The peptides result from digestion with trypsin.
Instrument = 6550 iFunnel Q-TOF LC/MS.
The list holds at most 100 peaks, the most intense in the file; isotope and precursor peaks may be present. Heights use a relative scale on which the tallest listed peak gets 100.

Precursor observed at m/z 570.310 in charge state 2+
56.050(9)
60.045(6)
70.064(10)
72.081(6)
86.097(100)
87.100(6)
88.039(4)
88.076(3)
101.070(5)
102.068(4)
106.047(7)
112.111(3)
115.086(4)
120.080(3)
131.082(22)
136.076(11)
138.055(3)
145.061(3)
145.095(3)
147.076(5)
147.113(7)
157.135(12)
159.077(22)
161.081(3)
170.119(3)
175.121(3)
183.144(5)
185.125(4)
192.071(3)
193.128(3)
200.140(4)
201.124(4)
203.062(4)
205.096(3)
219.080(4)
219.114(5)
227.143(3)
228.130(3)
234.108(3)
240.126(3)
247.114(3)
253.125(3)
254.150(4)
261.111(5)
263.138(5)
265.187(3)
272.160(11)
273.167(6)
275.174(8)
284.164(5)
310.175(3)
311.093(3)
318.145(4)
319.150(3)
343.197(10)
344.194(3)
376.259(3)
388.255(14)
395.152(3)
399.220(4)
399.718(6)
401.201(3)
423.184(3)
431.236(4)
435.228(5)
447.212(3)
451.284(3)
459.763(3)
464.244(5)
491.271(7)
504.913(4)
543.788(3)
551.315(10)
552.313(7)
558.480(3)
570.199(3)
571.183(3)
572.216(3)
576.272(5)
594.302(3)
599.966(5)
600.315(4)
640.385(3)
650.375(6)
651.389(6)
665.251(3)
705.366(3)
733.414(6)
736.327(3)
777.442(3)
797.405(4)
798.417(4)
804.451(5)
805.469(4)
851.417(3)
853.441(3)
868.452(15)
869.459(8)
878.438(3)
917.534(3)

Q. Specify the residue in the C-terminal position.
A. Lysine, written K.

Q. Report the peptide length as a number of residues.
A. It contains 11 residues.

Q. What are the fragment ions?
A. [(147.113, "y1"), (275.174, "y3"), (388.255, "y4"), (551.315, "y5"), (650.375, "y6"), (399.220, "y7 2+"), (868.452, "y8"), (491.271, "y9 2+"), (159.077, "b2"), (272.160, "b3"), (343.197, "b4"), (200.140, "y2-H2O"), (201.124, "y2-NH3"), (851.417, "y8-NH3"), (254.150, "b3-H2O"), (60.045, "a1"), (131.082, "a2"), (219.080, "int AM(ox)"), (263.138, "int VY"), (318.145, "int AM(ox)V"), (72.081, "Imm-V"), (86.097, "Imm-L/I"), (136.076, "Imm-Y"), (87.100, "Imm-L/I iso1"), (869.459, "y8 iso1")]

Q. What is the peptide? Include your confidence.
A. SALAM(ox)VYLGAK, 0.99

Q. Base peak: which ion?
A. You are looking at Imm-L/I at m/z 86.097, which corresponds to the immonium ion of leucine or isoleucine.